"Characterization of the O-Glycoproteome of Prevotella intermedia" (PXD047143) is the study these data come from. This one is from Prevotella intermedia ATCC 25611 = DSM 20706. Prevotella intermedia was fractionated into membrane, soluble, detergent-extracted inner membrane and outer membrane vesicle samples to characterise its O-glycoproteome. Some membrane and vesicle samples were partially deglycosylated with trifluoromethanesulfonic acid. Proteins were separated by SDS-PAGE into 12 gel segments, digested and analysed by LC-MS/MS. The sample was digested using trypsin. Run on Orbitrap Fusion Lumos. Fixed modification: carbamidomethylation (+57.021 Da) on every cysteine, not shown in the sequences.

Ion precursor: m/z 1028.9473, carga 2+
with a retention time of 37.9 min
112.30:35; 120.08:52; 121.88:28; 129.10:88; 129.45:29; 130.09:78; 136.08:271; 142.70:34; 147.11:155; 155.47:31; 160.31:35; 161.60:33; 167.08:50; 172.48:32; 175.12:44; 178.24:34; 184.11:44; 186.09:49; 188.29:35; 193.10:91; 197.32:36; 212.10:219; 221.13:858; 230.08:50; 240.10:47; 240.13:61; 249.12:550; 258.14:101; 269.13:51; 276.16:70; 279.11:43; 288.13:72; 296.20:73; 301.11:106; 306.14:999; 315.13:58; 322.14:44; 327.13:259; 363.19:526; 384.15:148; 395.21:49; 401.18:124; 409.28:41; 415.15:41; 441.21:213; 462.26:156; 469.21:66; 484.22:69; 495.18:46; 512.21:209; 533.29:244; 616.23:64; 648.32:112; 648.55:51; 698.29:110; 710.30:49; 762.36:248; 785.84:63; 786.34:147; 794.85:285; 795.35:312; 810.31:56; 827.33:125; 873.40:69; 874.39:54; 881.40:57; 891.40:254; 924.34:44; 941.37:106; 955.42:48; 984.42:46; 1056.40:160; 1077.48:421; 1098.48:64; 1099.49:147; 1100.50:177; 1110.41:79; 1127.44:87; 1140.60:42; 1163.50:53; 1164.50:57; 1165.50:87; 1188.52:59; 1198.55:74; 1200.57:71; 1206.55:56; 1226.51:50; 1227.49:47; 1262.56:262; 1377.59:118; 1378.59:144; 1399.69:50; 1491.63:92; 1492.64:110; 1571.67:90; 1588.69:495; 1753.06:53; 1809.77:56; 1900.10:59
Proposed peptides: {"TFGYPNDGQWENDAVSEK": "confident, 99%"}
PTMs: none | Calculated mass: 2055.8810 Da | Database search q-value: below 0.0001 | Observed mass: 2055.880 Da | Order not shown by the fragments: T1-F2, G8-Q9
Explained peaks: 120.08 -> Imm-F; 129.10 -> y1-H2O; 130.09 -> y1-NH3; 136.08 -> Imm-Y; 147.11 -> y1; 184.11 -> int. PN-CO; 186.09 -> int. GQ; 212.10 -> int. PN; 221.13 -> a2; 230.08 -> int. ND; 249.12 -> b2; 258.14 -> y2-H2O; 276.16 -> y2; 288.13 -> b3-H2O; 301.11 -> int. DGQ; 306.14 -> b3; 327.13 -> int. PND; 363.19 -> y3; 384.15 -> int. PNDG; 415.15 -> int. NDGQ; 441.21 -> a4; 462.26 -> y4; 469.21 -> b4; 512.21 -> int. PNDGQ; 533.29 -> y5; 648.32 -> y6; 698.29 -> int. PNDGQW; 762.36 -> y7; 785.84 -> y14-H2O 2+; 786.34 -> y14-NH3 2+; 794.85 -> y14 2+; 795.35 -> y14 2+ isotope; 873.40 -> y8-H2O; 891.40 -> y8; 1077.48 -> y9; 1188.52 -> y10-NH3; 1262.56 -> y11; 1377.59 -> y12; 1378.59 -> y12 isotope; 1491.63 -> y13; 1492.64 -> y13 isotope; 1571.67 -> y14-NH3; 1588.69 -> y14